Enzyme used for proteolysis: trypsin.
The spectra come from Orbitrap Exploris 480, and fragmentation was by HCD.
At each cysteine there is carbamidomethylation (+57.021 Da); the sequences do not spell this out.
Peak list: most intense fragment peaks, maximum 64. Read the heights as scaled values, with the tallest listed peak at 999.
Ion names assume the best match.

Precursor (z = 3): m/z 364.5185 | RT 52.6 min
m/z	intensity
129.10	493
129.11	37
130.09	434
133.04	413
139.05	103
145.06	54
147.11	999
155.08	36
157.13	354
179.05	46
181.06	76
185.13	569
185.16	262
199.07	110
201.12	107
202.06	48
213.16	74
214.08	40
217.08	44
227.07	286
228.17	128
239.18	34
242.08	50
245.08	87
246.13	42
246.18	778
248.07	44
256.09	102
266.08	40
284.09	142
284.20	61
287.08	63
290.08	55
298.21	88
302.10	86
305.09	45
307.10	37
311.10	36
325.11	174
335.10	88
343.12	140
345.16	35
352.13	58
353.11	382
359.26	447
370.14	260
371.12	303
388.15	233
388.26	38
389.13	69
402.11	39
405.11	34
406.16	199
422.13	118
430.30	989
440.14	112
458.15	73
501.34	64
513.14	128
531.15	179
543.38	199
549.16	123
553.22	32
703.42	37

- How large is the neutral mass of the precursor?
  Result 1090.534 Da; calc: (m/z − 1.00728) × 3.

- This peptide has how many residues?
  Length: 10 residues.

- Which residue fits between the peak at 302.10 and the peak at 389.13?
  It works out to 87.03, which fits serine (S) (residue mass 87.03).

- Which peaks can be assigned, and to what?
  147.11 y1 | 430.30 y4 | 246.18 y2 | 185.13 int LA | 129.10 y1-H2O | 359.26 y3 | 130.09 y1-NH3 | 133.04 imm C(cam) | 157.13 int LA-CO | 371.12 b4-H2O | 227.07 b2-H2O | 185.16 int LV-CO | 543.38 y5 | 531.15 b5-H2O | 284.09 b3-H2O | 228.17 y2-H2O | 549.16 b5 | 298.21 int LAL | 245.08 b2 | 302.10 b3 | 213.16 int LV | 389.13 b4 | 287.08 int GSC-H2O | 284.20 int ALV | 145.06 int GS | 305.09 int GSC | 217.08 a2 | 248.07 int SC | 703.42 y6 | 345.16 int CLA

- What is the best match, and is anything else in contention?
  EDGSCLALVK - 0.99

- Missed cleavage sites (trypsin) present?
  The peptide contains none.